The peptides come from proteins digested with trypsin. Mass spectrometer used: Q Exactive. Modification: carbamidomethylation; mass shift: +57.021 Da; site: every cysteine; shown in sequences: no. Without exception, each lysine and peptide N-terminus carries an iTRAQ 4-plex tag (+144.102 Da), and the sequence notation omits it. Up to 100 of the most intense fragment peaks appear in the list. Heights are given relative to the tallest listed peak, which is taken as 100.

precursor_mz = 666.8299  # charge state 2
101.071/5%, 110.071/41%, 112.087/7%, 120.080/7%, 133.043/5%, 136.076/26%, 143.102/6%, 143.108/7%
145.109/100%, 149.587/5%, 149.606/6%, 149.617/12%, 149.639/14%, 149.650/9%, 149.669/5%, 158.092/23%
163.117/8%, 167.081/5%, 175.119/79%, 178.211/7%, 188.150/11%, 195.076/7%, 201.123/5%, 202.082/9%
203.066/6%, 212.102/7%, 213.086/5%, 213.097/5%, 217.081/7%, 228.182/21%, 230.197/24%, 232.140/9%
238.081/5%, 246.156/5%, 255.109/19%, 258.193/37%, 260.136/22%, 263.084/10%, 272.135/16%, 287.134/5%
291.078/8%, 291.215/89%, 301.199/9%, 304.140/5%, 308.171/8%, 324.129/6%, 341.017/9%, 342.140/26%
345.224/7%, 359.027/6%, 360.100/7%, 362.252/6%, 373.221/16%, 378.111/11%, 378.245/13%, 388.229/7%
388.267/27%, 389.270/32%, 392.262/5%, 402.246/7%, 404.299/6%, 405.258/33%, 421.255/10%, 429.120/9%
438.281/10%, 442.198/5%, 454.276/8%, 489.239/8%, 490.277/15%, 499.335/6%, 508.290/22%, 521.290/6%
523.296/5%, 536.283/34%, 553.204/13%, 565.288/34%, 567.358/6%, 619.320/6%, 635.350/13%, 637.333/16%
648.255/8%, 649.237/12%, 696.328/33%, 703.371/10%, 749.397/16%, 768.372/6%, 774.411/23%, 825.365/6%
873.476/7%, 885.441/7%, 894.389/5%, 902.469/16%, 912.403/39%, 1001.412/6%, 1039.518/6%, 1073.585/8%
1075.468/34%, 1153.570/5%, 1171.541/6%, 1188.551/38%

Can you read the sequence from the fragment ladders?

Precursor m/z = 666.8299, charge = 2+, neutral mass = 1331.645 Da.

We read the y series from the C-terminus, starting from water plus a proton (19.018):
y1 291.215: +272.197 = K(+144.10)
y2 405.258: +114.043 = N
y3 565.288: +160.030 = C(+57.02)
y4 696.328: +131.040 = M
y5 825.365: +129.037 = E
y6 912.403: +87.038 = S
y7 1075.468: +163.065 = Y
What remains between the final y ion and the whole peptide (MH+)? 257.18 = L/I with the terminal +144.10

b series from the N-terminal end, starting value H+ (1.007):
b1 258.193: +257.186 = L/I with the terminal +144.10
b2 421.255: +163.062 = Y
b3 508.290: +87.035 = S
b4 637.333: +129.043 = E
b5 768.372: +131.039 = M
The last b ion falls 546.27 short of MH+ minus water, which corresponds to a gap (residues unknown)

The match is LYSEMCNK (calculated mass 1331.646 Da). The steps do not tell L from I, so the letters chosen there are not shown by the ladders.

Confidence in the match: very strong, 99%
Explained peaks: y1 +K (291.22) | y2 +N (405.26) | y3 +C (565.29) | y4 +M (696.33) | y5 +E (825.37) | y6 +S (912.40) | y7 +Y (1075.47) | b1 +L (258.19) | b2 +Y (421.26) | b3 +S (508.29) | b4 +E (637.33) | b5 +M (768.37) | y2-NH3 (388.23) | y6-H2O (894.39) | b3-H2O (490.28) | b4-H2O (619.32) | a1 (230.20) | C(cam) immonium (133.04) | Y immonium (136.08) | cleaved tag (145.11)